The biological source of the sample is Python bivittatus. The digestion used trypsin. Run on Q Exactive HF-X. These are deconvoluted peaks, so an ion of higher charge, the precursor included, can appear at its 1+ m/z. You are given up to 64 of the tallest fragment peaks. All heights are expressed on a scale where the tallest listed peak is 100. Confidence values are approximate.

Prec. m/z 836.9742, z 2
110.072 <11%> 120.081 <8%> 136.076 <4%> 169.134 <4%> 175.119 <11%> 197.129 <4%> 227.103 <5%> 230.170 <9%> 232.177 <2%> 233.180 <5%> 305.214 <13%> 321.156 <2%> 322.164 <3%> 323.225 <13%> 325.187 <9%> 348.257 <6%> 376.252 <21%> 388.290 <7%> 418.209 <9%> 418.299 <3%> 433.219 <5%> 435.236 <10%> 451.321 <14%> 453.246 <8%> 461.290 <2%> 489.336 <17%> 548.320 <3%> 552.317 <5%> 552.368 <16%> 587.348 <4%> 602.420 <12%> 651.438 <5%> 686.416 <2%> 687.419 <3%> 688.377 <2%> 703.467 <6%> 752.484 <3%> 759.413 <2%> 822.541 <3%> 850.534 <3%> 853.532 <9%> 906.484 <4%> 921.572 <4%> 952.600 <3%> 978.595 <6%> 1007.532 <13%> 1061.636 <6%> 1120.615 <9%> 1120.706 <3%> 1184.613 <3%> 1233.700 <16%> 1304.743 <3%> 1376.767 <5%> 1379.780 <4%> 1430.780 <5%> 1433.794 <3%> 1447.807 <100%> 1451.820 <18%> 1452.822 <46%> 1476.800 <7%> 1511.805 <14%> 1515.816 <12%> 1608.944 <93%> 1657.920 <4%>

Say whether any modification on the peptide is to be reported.
Yes, list a TMTpro tag on the N-terminus and oxidation on M8.

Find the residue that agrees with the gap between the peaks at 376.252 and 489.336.
The gap is 113.084, which matches leucine or isoleucine (L/I), residue mass 113.084.

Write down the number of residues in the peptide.
12 residues in total.

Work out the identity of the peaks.
mz,ion
376.252,b_1
489.336,b_2
1233.700,y_11-CH4SO
305.214,cleaved tag
1007.532,y_9-CH4SO
602.420,b_3
175.119,y_1
435.236,y_3
1120.615,y_10-CH4SO
418.209,y_3-NH3
120.081,imm(F)
1061.636,b_8-CH4SO
978.595,b_7
348.257,a_1
703.467,b_4
906.484,y_8-CH4SO
136.076,imm(Y)
921.572,b_6
548.320,y_4
1184.613,y_10
822.541,a_5
850.534,b_5
759.413,y_7-CH4SO
321.156,y_2-NH3
688.377,y_6-CH4SO

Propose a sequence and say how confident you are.
(+304.21)-ALITFAGM(+15.99)IPYR, probability 99%

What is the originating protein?
Nuclear pore complex protein Nup93 (NUP93, A0A9F2WBL9), residues 791 to 802.